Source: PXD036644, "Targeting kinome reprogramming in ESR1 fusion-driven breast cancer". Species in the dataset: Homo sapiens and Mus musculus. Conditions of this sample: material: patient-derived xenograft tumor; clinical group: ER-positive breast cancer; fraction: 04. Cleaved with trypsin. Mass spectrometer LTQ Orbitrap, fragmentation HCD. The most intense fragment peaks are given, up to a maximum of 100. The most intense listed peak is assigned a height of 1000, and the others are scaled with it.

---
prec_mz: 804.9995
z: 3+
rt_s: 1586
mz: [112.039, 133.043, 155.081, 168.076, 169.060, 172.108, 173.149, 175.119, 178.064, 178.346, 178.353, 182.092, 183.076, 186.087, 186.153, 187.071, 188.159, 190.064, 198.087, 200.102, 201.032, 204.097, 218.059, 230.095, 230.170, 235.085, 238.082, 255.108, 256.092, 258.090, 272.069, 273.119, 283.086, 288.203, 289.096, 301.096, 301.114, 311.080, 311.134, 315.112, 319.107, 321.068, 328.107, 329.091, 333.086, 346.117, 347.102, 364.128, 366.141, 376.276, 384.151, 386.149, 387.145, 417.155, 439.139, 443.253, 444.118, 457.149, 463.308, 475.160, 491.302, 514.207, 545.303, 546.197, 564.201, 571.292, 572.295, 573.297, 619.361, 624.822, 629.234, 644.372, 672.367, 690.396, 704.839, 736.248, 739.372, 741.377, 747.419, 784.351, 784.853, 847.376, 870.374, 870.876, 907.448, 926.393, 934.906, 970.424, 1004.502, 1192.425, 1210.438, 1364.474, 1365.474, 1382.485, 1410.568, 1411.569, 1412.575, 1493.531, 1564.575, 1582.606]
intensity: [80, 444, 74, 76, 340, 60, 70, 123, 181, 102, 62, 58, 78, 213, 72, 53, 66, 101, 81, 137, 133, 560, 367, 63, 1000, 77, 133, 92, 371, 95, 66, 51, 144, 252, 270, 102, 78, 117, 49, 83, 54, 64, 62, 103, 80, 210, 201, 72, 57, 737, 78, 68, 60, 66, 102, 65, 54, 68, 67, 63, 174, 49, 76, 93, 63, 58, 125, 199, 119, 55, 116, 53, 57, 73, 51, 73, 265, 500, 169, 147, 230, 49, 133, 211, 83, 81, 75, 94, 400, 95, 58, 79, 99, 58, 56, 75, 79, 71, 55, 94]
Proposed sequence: (ac)-SGC(cam)QAQGDC(cam)C(cam)SRPC(cam)GAQDK(tmt) 0.99
Modified residues: acetylation on the N-terminus, carbamidomethylation on C3, carbamidomethylation on C9, carbamidomethylation on C10, carbamidomethylation on C14 and a TMT 6/10/11-plex tag on K19
Chemical formula: C88[13C]4H150N31[15N]O36S4
Matched intensity: 45%
Bond coverage: 13 of 18
Protein: Methylthioribulose-1-phosphate dehydratase (Apip, Q9WVQ5)
Position in protein: 2-20
Order taken from the database: S1-G2, G7-D8, C9-R12
Peaks accounted for: 133.043 is Imm-C(cam), 169.060 is b(2)-H2O, 187.071 is b(2), 230.170 is whole tag, 289.096 is int. C(cam)GA, 301.114 is int. QGD, 315.112 is int. PC(cam)G, 319.107 is a(3), 329.091 is b(3)-H2O, 333.086 is int. GDC(cam), 346.117 is int. GC(cam)Q, 347.102 is b(3), 376.276 is y(1), 386.149 is int. PC(cam)GA, 417.155 is int. GC(cam)QA, 457.149 is b(4)-H2O, 475.160 is b(4), 491.302 is y(2), 514.207 is int. PC(cam)GAQ, 546.197 is b(5), 564.201 is int. C(cam)C(cam)SR, 572.295 is y(8)-NH3^2, 619.361 is y(3), 629.234 is int. PC(cam)GAQD, 690.396 is y(4), 747.419 is y(5), 784.351 is y(11)^2, 784.853 is y(11)^2 iso1, 870.374 is y(13)^2, 870.876 is y(13)^2 iso1, 907.448 is y(6), 1004.502 is y(7)